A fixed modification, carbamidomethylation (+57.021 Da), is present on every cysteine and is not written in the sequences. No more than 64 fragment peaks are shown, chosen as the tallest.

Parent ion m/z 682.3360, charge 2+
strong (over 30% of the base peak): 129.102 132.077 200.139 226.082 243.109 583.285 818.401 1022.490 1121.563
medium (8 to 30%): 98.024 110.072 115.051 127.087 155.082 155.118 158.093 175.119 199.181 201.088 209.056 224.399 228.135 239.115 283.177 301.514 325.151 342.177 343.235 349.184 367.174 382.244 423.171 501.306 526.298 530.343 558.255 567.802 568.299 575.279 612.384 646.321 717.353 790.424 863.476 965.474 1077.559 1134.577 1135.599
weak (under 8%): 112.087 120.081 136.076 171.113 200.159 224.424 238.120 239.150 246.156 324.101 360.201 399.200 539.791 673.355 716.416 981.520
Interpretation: NQVGFTAAPESSR, 0.99
Modified residues: none; Elemental formula: C57H90N18O21; Calculated mass: 1362.6528 Da; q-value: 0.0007; From protein: Multifunctional oxoglutarate decarboxylase/oxoglutarate dehydrogenase thiamine pyrophosphate-binding subunit/dihydrolipoyllysine-residue succinyltransferase subunit (OGH68_24680, A0ABY6IBF5); Peptide ends: one end was not made by the enzyme; Order not shown by the fragments: N1-Q2, P9-E10
Assignments: 112.087 (imm(R-NH3)), 120.081 (imm(F)), 158.093 (y1-NH3), 175.119 (y1), 226.082 (b2-NH3), 243.109 (b2), 325.151 (b3-NH3), 342.177 (b3), 349.184 (y3), 399.200 (b4), 558.255 (y5-NH3), 575.279 (y5), 646.321 (y6), 717.353 (y7), 818.401 (y8), 965.474 (y9), 1022.490 (y10), 1121.563 (y11)

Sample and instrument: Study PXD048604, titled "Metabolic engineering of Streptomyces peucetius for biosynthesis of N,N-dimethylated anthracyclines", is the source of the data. This sample is of Streptomyces peucetius subsp. caesius origin. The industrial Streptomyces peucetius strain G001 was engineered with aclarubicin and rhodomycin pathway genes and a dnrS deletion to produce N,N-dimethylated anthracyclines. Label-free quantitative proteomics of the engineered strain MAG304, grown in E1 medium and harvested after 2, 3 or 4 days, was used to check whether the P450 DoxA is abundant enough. The digestion used trypsin. Note that the data were acquired on Q Exactive HF with HCD fragmentation.